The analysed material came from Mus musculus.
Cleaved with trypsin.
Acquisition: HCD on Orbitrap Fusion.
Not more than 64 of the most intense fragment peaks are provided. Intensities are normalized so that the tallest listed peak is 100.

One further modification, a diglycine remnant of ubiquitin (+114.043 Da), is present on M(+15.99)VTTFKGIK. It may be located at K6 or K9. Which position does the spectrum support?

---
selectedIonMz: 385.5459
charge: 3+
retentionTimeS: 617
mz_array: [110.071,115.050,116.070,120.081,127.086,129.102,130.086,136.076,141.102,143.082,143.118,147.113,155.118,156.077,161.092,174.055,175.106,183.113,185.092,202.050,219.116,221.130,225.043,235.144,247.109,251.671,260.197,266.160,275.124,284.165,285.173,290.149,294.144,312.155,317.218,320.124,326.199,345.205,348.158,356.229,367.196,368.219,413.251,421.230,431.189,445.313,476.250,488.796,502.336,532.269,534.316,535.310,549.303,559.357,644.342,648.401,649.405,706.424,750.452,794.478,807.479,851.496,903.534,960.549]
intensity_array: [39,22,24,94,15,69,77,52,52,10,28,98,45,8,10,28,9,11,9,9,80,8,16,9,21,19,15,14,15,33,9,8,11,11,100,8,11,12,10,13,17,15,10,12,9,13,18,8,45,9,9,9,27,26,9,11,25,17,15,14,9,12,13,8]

The evidence from y1 at 147.113, y2 at 260.197 and y3 at 317.218 fits K6 and not K9. K6 is the modified position, so the peptide reads M(+15.99)VTTFK(+114.04)GIK.

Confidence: 99%
Fragment annotation:
m/z 120.081: Imm-F
m/z 129.102: y1-H2O
m/z 130.086: y1-NH3
m/z 147.113: y1
m/z 183.113: b2-CH4SO
m/z 219.116: a2
m/z 247.109: b2
m/z 260.197: y2
m/z 317.218: y3
m/z 345.205: y5-NH3(2+)
m/z 348.158: b3
m/z 413.251: int. K(+114.04)GI
m/z 559.357: y4
m/z 706.424: y5
m/z 807.479: y6